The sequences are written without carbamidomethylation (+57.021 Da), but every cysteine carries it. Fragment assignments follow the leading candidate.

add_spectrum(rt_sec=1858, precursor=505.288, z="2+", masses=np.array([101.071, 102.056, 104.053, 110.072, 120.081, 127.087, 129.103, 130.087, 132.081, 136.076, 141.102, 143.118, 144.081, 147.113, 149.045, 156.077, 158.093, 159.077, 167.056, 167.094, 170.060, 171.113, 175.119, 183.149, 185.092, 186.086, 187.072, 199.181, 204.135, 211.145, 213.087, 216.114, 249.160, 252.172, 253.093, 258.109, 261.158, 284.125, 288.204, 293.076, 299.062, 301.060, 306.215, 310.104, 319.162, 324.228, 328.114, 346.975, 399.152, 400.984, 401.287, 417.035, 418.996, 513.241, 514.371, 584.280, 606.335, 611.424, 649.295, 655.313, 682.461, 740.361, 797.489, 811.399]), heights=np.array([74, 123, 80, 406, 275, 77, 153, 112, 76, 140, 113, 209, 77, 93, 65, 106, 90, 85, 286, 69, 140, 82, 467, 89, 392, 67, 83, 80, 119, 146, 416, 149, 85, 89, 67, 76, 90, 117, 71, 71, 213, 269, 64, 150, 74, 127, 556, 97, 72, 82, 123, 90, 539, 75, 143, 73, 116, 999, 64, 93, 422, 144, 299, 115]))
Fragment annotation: 611.42 y5, 328.11 b3, 175.12 y1, 682.46 y6, 213.09 b2, 185.09 a2, 797.49 y7, 310.10 b3-H2O, 211.15 internal PL, 514.37 y4, 324.23 internal PLL, 401.29 y3, 284.13 internal PDA, 158.09 y1-NH3, 183.15 internal PL-CO, 159.08 internal DA-CO, 187.07 internal DA, 399.15 b4, 288.20 y2, 306.22 y5++
Proposed peptide: DPDAPLLIR
Reliability: 99%
Other contenders: -
PTMs: none | Share of listed intensity explained: 46% | Backbone bonds with an ion: 7 of 8 | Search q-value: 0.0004 | Observed mass: 1008.561 Da | Residues whose order the peaks leave open: D1-P2

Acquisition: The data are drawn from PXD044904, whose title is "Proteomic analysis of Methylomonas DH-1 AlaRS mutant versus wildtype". Taxonomy: Methylomonas sp. Experimental condition: strain: DH-1; material: cells; medium: nitrate mineral salts medium with 20% methane. The peptides come from proteins digested with trypsin. MS/MS on Q Exactive Plus, fragmentation by HCD.